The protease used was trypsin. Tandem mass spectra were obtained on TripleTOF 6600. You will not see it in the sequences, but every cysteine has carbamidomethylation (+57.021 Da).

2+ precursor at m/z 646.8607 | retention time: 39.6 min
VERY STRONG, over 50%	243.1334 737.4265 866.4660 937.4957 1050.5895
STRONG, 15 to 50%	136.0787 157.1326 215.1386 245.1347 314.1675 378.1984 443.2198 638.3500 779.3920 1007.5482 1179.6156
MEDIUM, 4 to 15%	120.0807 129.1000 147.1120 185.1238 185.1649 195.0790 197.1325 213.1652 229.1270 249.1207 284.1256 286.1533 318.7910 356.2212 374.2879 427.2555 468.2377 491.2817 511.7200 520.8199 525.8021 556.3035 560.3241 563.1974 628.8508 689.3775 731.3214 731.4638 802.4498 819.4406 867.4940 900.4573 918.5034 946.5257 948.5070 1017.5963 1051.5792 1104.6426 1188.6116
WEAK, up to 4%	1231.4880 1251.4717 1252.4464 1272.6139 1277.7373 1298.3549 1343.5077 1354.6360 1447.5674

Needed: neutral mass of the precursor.
The neutral mass is 1291.707 Da, from (m/z − 1.00728) × 2.

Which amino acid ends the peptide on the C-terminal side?
K, that is, lysine.

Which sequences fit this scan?
#1 LELAEVFLSSGK [very high, 99%]

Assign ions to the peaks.
y1 +K 147.1120; y4 +SSG 378.1984; y5 +L 491.2817; y6 +F 638.3500; y7 +V 737.4265; y8 +E 866.4660; y9 +A 937.4957; y10 +L 1050.5895; y10++ 525.8021; y11 +E 1179.6156; b2 +LE 243.1334; b3 +L 356.2212; b4 +A 427.2555; b5 +E 556.3035; b7 +VF 802.4498; a2 215.1386; Imm-F 120.0807

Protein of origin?
Proteasome subunit alpha type (CEY00_Acc15348, A0A2R6QMD5), residues 209 to 220; the same sequence is also encoded elsewhere (other genes: 2).

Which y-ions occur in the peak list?
y1, y4, y5, y6, y7, y8, y9, y10 and y11.